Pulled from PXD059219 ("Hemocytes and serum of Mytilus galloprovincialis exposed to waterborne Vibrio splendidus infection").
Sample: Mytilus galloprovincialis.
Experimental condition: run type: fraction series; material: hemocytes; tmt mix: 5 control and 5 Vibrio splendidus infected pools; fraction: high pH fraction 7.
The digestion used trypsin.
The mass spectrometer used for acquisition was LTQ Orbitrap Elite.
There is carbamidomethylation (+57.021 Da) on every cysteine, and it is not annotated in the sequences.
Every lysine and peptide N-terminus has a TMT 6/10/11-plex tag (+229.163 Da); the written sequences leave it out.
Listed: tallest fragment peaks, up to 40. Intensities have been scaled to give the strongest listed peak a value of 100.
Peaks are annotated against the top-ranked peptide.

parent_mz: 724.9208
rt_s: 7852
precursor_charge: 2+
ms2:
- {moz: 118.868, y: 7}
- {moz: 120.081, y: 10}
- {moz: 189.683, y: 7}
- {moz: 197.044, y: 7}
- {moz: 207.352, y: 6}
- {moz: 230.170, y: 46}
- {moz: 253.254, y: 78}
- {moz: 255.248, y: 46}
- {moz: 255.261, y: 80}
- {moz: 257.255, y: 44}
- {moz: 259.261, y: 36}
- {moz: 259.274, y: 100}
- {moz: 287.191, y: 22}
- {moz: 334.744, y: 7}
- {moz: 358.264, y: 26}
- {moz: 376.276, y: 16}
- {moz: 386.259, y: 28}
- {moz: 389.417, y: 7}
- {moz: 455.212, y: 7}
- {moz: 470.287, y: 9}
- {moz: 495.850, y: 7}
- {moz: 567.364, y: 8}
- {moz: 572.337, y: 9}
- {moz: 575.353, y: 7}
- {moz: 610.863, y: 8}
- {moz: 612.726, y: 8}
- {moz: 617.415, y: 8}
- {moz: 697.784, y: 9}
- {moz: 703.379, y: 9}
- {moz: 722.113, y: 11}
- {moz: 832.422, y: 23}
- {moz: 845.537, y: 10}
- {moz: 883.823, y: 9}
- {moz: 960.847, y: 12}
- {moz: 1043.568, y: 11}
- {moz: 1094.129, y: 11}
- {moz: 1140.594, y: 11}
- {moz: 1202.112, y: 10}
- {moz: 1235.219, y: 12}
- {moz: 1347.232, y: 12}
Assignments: 376.276 y1; 617.415 y3; 287.191 b1; 386.259 b2; 572.337 b3; 703.379 b4; 832.422 b5; 358.264 a2; 230.170 whole tag
Candidates, best first: {"GVWMELQK": 0.98}
Molecular formula: C61[13C]8H111N13[15N]2O16S | Calculated monoisotopic mass: 1447.8263 Da | Precursor mass error: +0.5 ppm | Protein: Dynein heavy chain 1, cytosolic (MGAL_10B092103, A0A8B6BSM2) | Protein positions: 1220-1227 | Observed mass: 1447.827 Da | Order not fixed by the main ion series: L6-Q7